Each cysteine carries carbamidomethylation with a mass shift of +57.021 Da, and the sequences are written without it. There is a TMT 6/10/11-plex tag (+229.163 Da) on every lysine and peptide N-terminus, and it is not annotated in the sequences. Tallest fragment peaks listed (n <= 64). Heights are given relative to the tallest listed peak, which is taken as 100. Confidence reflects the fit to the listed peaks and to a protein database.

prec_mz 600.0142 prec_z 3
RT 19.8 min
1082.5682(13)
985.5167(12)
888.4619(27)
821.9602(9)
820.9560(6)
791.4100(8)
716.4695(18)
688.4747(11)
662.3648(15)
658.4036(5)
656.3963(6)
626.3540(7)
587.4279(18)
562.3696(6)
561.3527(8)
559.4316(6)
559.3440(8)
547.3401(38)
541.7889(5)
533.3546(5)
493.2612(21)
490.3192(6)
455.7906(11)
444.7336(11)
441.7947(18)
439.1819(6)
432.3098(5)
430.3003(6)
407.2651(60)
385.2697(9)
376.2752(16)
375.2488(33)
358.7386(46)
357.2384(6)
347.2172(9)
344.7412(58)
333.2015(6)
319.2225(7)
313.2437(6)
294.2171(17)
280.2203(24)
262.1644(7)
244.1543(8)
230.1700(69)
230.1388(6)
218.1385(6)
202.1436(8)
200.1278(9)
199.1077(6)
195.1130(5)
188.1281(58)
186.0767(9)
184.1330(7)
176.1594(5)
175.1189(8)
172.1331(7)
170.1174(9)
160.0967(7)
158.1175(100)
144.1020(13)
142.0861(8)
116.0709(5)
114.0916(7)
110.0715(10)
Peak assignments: 376.2752 (y1), 490.3192 (y2), 547.3401 (y3), 662.3648 (y4), 791.4100 (y5), 888.4619 (y6), 444.7336 (y6++), 985.5167 (y7), 493.2612 (y7++), 1082.5682 (y8), 541.7889 (y8++), 587.4279 (b1), 294.2171 (b1++), 716.4695 (b2), 358.7386 (b2++), 407.2651 (b3++), 455.7906 (b4++), 626.3540 (b7++), 559.4316 (a1), 688.4747 (a2), 439.1819 (PPED internal), 230.1700 (whole tag)
ID: KEPPPEDGNK (0.99)
Precursor mass error: -1.8 ppm
Backbone bonds with an ion: 9 of 9
Protein's organism: Mus musculus
Neutral mass: 1797.021 Da

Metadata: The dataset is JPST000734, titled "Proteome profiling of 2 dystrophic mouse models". The sample material stems from Mus musculus. Sample conditions: strain: C57BL/6 background; material: tibialis anterior muscle; health: mixed: healthy and Duchenne muscular dystrophy models; multiplexed genotypes: wild type, mdx, mdx52 (3 mice each); fraction: IEF fraction 63. Proteolysis was carried out with trypsin. Run on Q Exactive, fragmented with HCD.